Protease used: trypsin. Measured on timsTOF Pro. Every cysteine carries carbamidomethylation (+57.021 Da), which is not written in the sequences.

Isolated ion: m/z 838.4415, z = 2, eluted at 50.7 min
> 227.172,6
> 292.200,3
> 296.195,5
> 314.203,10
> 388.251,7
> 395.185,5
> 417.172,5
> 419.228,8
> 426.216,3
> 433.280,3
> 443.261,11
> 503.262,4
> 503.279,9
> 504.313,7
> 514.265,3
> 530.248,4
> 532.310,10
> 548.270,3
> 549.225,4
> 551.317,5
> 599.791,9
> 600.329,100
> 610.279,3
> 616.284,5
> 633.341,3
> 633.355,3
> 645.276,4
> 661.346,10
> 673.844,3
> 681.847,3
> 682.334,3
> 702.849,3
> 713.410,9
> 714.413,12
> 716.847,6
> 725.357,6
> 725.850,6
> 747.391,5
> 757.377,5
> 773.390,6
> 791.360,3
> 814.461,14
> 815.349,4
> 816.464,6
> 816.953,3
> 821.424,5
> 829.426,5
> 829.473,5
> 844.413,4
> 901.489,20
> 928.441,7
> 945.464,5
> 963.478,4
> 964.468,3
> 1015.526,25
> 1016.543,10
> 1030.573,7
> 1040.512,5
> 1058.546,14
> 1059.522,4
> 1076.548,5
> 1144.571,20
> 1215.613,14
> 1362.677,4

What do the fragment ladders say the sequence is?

Neutral precursor mass: 1674.868 Da, from m/z 838.4415 at charge 2+.

Reading the y ions from the C-terminus, with water plus a proton (19.018) as the start:
y 388.251: +369.233 = an unread stretch
y 503.279: +115.028 = D
y 600.329: +97.050 = P
y 713.410: +113.081 = L/I
y 814.461: +101.051 = T
y 901.489: +87.028 = S
y 1015.526: +114.037 = N
y 1144.571: +129.045 = E
y 1215.613: +71.042 = A
y 1362.677: +147.064 = F
Difference between MH+ and the last y ion: 313.20 = an unread stretch

b fragments, read from the N-terminus, starting with one proton (1.007):
b2 227.172: +226.165 = maybe L/I + L/I
b3 314.203: +87.031 = S
b5 532.310: +218.107 = perhaps A + F (order unknown)
b6 661.346: +129.036 = E
b 963.478: +302.132 = an unread stretch
b 1076.548: +113.070 = L/I

From these steps alone: (226.165 Da)SFAENSTLPD(369.233 Da). Any L could be I.

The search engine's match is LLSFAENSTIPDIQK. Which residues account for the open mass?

LL weighs 226.168, for the gap of 226.165.
IQK weighs 369.238, for the gap of 369.233.
Its calculated mass is 1674.883 Da, and the precursor gives 1674.868.

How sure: 0.99
What each peak is:
y5	600.329
y9	1015.526
y10	1144.571
y8	901.489
y11	1215.613
y7	814.461
b10-H2O	1058.546
b4-H2O	443.261
b5	532.310
b3	314.203
b6	661.346
y6	713.410
y4	503.279
y11-NH3²⁺	599.791
y3	388.251
a5	504.313
y14-NH3²⁺	773.390
y13²⁺	725.357
b2	227.172
y13-NH3²⁺	716.847
p-H2O²⁺	829.426
b7-H2O	757.377
b9-H2O	945.464
b10	1076.548
b3-H2O	296.195
b9	963.478
b10-NH3	1059.522
y12	1362.677
b8-H2O	844.413
a6	633.355
y12²⁺	681.847